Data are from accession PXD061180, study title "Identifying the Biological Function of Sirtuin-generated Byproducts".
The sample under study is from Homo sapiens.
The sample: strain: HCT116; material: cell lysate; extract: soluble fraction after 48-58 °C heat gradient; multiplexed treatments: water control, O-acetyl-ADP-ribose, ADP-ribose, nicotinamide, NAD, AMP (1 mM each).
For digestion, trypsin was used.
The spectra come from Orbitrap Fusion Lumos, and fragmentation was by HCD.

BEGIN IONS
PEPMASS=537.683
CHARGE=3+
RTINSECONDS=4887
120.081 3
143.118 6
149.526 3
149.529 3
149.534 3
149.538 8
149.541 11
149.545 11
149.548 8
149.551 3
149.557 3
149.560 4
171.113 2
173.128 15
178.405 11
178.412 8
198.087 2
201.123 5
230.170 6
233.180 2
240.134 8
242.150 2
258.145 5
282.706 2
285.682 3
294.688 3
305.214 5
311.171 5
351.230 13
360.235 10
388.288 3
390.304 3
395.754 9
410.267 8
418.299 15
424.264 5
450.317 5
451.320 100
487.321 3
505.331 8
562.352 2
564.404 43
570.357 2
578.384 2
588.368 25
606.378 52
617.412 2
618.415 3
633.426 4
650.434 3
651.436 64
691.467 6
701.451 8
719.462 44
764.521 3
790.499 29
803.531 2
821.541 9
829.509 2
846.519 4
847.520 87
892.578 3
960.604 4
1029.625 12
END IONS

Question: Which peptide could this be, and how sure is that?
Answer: [+304.2071]-ISTLAGLSLK[+304.2071] (99%)

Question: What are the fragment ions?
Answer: 451.320 is y1; 564.404 is y2; 282.706 is y2²⁺; 651.436 is y3; 764.521 is y4; 821.541 is y5; 892.578 is y6; 418.299 is b1; 505.331 is b2; 606.378 is b3; 719.462 is b4; 790.499 is b5; 847.520 is b6; 960.604 is b7; 633.426 is y3-H2O; 803.531 is y5-H2O; 487.321 is b2-H2O; 588.368 is b3-H2O; 701.451 is b4-H2O; 829.509 is b6-H2O; 1029.625 is b8-H2O; 390.304 is a1; 578.384 is a3; 691.467 is a4; 143.118 is internal-GL-CO; 171.113 is internal-GL; 173.128 is internal-LS-CO; 201.123 is internal-LS; 240.134 is internal-GLS-H2O; 242.150 is internal-LAG; 258.145 is internal-GLS; 305.214 is whole tag

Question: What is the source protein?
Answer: Dynactin subunit 4 (DCTN4, Q9UJW0), residues 197 to 206.

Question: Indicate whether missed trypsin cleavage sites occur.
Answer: There are none.

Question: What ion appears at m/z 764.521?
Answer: The ion at m/z 764.521 is y4, corresponding to the last 4 residues (LSLK), charge 1+.

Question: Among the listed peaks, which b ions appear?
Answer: b1, b2, b3, b4, b5, b6 and b7.